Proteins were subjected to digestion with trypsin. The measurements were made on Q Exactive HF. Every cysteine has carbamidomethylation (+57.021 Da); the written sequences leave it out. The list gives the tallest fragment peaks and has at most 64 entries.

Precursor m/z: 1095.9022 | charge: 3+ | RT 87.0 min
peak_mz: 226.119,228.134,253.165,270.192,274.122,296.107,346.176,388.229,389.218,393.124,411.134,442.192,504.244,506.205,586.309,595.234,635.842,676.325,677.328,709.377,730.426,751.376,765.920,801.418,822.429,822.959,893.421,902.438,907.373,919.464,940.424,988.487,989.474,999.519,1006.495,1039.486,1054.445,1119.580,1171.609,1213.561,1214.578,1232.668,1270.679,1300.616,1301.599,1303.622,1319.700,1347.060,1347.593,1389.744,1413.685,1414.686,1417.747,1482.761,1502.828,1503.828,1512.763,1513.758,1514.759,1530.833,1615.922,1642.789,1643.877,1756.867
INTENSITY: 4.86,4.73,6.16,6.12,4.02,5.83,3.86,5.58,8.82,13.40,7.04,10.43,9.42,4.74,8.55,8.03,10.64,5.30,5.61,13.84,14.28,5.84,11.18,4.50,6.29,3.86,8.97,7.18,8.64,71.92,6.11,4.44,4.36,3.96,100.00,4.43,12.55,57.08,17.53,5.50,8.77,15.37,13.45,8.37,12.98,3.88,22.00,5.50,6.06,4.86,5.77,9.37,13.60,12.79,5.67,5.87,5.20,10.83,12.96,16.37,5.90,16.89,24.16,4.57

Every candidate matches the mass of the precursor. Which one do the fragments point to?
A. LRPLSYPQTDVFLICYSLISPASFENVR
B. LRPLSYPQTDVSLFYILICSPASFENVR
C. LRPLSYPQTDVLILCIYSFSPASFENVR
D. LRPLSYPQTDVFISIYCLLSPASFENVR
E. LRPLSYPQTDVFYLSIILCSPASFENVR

Result: A, LRPLSYPQTDVFLICYSLISPASFENVR. The counts of b and y ions that match are 19 for A, 11 for B, 11 for C, 16 for D and 13 for E.

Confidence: high
Fragment assignments: {"226.119": "internal PQ", "253.165": "b2-NH3", "270.192": "b2", "274.122": "internal IC", "388.229": "y3", "393.124": "internal CYS-H2O", "411.134": "internal CYS", "442.192": "internal PQTD", "586.309": "b10^2+", "635.842": "b11^2+", "709.377": "b12^2+", "730.426": "b6", "751.376": "y6", "765.920": "b13^2+", "902.438": "y8-NH3", "919.464": "y8", "988.487": "y9-H2O", "989.474": "y9-NH3", "999.519": "y17-H2O^2+", "1006.495": "y9", "1119.580": "y10", "1171.609": "b10", "1232.668": "y11", "1270.679": "b11", "1319.700": "y12", "1389.744": "a12", "1417.747": "b12", "1482.761": "y13", "1502.828": "a13", "1503.828": "a13 isotope", "1530.833": "b13", "1642.789": "y14"}